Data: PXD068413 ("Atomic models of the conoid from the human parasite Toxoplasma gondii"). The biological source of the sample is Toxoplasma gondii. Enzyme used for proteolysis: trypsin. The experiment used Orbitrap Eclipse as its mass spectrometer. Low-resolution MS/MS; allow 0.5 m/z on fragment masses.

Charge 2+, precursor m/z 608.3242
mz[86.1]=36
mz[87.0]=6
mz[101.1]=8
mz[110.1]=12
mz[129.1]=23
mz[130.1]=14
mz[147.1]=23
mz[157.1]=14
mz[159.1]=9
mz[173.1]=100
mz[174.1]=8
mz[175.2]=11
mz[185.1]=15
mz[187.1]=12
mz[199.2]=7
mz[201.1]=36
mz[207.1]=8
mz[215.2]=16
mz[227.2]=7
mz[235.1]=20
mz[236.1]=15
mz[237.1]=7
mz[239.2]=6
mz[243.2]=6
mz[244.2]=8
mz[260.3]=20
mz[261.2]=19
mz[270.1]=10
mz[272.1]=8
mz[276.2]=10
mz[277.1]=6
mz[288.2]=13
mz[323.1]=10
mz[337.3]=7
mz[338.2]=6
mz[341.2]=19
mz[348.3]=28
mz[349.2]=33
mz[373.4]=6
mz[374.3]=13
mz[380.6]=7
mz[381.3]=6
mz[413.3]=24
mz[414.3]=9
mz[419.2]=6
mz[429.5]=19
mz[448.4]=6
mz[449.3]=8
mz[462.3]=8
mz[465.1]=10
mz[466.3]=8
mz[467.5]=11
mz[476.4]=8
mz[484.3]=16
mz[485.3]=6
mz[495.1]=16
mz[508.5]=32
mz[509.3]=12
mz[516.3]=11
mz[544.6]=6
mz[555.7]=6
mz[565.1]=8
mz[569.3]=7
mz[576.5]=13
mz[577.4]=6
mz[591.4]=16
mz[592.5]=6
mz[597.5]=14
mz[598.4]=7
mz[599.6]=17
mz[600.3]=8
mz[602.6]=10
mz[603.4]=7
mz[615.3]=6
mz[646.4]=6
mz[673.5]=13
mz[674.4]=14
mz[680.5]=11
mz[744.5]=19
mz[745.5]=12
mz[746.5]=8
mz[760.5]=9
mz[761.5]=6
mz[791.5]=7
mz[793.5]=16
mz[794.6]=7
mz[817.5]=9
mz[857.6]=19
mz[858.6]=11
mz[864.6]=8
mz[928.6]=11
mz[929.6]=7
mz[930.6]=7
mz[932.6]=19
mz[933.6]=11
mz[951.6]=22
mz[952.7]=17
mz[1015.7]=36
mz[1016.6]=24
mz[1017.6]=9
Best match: SLSALM(+15.99)LAHEK - confident
Calculated monoisotopic mass: 1214.6329 Da; Mass error: +0.8 ppm; Intensity explained: 44%; Residues whose order the peaks leave open: none
Identified fragments:
a2 173.1
b2 201.1
y9 1015.7
Imm-L/I 86.1
y9++ 508.5
y3 413.3
y9 isotope 1016.6
y1 147.1
a3 260.3
y7 857.6
y6 744.5
y7++ 429.5
b4-H2O 341.2
p-H2O++ 599.6
y4 484.3
y5 597.5
b3 288.2
y6 isotope 745.5
Imm-H 110.1
y8 928.6
y7 isotope 858.6
y8++ 465.1
y2 276.2
b3-H2O 270.1
y3 isotope 414.3
y10++ 565.1
y5 isotope 598.4
y8 isotope 929.6
y4 isotope 485.3